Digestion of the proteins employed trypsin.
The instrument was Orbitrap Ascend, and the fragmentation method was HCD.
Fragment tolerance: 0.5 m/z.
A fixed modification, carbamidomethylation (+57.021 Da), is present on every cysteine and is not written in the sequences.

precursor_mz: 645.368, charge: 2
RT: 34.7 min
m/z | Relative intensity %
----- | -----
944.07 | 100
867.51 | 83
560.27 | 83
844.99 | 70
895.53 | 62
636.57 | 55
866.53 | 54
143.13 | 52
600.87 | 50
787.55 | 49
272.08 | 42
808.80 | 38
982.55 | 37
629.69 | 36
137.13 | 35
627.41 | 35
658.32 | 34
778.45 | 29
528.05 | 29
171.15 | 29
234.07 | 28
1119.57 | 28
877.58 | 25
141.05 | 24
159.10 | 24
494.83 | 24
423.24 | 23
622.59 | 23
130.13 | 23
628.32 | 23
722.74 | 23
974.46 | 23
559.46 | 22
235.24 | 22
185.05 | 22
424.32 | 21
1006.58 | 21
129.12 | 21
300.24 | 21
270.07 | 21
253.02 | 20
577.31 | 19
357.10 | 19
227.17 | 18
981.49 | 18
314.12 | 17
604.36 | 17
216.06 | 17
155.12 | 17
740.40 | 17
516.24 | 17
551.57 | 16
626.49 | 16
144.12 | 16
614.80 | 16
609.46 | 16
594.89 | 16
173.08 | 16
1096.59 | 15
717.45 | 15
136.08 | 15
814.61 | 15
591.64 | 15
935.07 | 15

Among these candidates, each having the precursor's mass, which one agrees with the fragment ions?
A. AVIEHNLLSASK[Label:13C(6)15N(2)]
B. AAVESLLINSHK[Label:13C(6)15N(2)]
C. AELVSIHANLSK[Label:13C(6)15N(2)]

Best fit: A

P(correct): 99%
Annotation:
137.13	y1-H2O
143.13	a2
155.12	y1
171.15	b2
560.27	y10++
626.49	y6
636.57	precursor-H2O++
740.40	y7
877.58	y8
1006.58	y9
1119.57	y10